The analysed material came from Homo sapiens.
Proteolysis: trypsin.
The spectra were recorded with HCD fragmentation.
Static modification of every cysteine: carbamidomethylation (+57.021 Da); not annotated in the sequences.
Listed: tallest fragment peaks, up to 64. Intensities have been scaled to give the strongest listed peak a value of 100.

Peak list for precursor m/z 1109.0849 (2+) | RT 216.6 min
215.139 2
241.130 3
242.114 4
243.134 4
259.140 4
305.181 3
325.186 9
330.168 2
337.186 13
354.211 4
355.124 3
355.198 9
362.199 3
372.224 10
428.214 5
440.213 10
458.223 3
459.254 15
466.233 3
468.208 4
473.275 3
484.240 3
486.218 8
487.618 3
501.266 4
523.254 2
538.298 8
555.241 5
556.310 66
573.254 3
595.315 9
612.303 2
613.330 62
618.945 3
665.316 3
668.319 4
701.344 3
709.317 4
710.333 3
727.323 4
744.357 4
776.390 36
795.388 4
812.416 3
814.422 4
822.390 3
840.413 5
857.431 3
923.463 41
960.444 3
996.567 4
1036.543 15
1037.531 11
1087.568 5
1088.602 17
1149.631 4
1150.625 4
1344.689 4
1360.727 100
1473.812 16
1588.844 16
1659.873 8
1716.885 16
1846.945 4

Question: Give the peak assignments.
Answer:
mz,ion
215.139,internal LE-CO
241.130,b2-H2O
242.114,b2-NH3
243.134,internal LE
259.140,b2
305.181,y3
325.186,internal LPN
330.168,internal SLE
354.211,b3-H2O
355.198,b3-NH3
362.199,y4
372.224,b3
440.213,internal DLPN
459.254,y5
484.240,b4-NH3
501.266,b4
538.298,y6-H2O
556.310,y6
595.315,y7-H2O
612.303,b6-NH3
613.330,y7
727.323,b7-NH3
744.357,b7
776.390,y8
840.413,b8-NH3
857.431,b8
923.463,y9
1036.543,y10
1149.631,y11
1150.625,y11 iso1
1360.727,y13
1473.812,y14
1588.844,y15
1659.873,y16
1716.885,y17

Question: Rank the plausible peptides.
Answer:
* (carb)-KSLEGADLPNLLFYGPPGTGK, very high, 99%

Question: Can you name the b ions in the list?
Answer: b2, b3, b4, b7 and b8.